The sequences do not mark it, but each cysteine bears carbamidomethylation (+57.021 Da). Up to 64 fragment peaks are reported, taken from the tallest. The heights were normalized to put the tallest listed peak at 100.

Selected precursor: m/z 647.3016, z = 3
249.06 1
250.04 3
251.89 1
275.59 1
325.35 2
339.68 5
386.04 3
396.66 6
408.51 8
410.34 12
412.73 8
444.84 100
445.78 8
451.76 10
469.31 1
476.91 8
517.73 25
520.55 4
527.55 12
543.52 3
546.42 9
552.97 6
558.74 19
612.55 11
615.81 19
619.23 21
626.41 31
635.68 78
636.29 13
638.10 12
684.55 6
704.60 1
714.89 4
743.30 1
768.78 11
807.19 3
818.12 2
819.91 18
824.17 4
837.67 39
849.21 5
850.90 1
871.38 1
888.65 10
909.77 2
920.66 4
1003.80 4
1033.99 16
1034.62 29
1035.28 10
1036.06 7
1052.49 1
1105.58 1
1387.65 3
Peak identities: 444.84 = y8++, 626.41 = y11++ +FTD, 837.67 = y15++, 558.74 = y15+++, 1052.49 = b9+, 619.23 = b11++ +PS, 517.73 = b9-H2O++, 768.78 = y14++ or b14++, 888.65 = y8+ or b16-H2O++
Sequence: EHHNGNFTDPSSVNEKK
Posterior probability: 99%
Other possibilities: nothing close
PTMs: none
Elemental formula: C81H122N26O30
Monoisotopic mass: 1938.8820 Da
Measured neutral mass: 1938.883 Da

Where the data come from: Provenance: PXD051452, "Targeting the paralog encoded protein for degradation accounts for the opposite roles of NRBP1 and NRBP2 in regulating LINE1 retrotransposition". The sample was obtained from Homo sapiens. The study asks how the paralogous pseudokinases NRBP1 and NRBP2 regulate LINE1 retrotransposition. Endogenous NRBP1/2 was immunoprecipitated from MCF-7 cells with an antibody recognising both proteins and compared with a normal rabbit IgG control, in three replicates, to define the interactome. Sample conditions: strain: MCF-7; material: cells; extract: immunoprecipitate, in-gel trypsin digest. Digestion enzyme: trypsin. Expect fragment mass errors of up to 0.5 m/z.